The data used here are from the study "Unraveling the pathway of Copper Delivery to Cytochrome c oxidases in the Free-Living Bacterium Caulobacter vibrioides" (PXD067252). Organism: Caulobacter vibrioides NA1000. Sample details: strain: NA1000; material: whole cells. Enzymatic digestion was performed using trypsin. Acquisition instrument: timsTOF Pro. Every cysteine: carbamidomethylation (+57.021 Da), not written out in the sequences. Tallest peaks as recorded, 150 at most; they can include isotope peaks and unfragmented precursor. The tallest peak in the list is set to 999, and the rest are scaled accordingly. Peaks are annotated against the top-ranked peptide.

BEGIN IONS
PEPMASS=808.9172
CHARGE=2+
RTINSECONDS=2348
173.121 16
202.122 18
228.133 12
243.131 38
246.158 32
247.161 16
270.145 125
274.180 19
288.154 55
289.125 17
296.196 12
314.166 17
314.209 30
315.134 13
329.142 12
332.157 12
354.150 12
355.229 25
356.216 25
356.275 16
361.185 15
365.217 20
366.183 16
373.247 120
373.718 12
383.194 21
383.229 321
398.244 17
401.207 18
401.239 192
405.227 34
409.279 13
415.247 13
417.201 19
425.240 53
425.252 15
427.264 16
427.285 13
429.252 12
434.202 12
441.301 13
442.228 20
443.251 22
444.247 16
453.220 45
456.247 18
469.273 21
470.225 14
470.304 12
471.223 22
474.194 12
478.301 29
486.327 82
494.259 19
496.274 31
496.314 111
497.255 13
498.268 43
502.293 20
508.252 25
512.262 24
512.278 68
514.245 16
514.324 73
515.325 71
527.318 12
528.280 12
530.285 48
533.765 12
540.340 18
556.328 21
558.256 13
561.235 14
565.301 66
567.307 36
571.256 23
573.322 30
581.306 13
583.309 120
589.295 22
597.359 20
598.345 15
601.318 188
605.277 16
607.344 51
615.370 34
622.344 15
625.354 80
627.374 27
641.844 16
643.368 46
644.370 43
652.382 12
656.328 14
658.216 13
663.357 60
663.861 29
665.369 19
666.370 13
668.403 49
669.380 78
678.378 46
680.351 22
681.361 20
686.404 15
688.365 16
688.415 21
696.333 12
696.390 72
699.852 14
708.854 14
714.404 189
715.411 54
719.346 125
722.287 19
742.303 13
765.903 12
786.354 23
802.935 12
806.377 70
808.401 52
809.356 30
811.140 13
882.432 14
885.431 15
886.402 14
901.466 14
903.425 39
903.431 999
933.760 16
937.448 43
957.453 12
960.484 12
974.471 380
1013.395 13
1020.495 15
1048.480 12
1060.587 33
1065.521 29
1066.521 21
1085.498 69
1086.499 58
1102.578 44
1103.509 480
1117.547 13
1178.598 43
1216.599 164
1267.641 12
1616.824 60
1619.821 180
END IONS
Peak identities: y2 +AR (246.158) | y3 +D (361.185) | y4 +F (508.252) | y6 +PN (719.346) | y7 +S (806.377) | y8 +P (903.431) | y9 +A (974.471) | y10 +E (1103.509) | y11 +I (1216.599) | y13(2+) +SL (708.854) | b3 +SLS (288.154) | b4 +L (401.239) | b5 +I (514.324) | b6 +E (643.368) | b7 +A (714.404) | y8-H2O (885.431) | y8-NH3 (886.402) | y9-NH3 (957.453) | y10-H2O (1085.498) | y13-H2O(2+) (699.852) | b3-H2O (270.145) | b4-H2O (383.229) | b5-H2O (496.314) | b6-H2O (625.354) | b7-H2O (696.390) | a4 (373.247) | a5 (486.327) | a6 (615.370) | a7 (686.404) | precursor (1616.824) | internal LSL-H2O (296.196) | internal LSL (314.209) | internal LIE (356.216) | internal SLIE (443.251) | b7 isotope (715.411) | y10-H2O isotope (1086.499)
ID: SLSLIEAPSPNFDAR - 70%; SLSIIEAPSPNFDAR - 30%
The sequence fits with Ile and with Leu.
Observed mass: 1615.820 Da